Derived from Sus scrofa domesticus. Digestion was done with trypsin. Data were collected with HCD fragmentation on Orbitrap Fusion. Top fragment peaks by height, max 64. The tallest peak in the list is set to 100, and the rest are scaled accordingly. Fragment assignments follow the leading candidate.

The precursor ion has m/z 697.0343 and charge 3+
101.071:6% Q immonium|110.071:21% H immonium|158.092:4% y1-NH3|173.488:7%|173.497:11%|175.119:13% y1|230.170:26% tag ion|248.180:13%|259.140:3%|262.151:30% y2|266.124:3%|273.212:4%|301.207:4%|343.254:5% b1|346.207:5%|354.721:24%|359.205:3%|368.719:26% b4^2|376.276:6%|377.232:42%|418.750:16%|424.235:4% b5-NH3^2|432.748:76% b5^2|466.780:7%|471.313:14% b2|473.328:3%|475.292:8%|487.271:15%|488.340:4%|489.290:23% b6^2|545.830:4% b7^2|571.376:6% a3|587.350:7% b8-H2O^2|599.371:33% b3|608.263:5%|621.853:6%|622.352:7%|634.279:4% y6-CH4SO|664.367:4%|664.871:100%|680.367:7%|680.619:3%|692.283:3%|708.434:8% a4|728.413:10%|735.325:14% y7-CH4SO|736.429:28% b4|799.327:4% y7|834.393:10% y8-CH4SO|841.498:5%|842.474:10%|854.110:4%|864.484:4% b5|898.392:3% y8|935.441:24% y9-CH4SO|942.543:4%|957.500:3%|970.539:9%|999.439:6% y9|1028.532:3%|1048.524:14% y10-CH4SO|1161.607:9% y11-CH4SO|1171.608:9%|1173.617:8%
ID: [TMT6plex]-LQQHQLITVTM[Oxidation]SSDSR
How sure: 0.99
Runners-up: -
Elemental formula: C84[13C]4H150N25[15N]O30S; Error: -1.2 ppm; Share of listed intensity explained: 53%; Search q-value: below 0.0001
Probably mixed in: [TMT6plex]-AADLQLEM[Oxidation]TR/2 at m/z 696.87, with b3 487.271, b5 728.413, b6 841.498, b7 970.539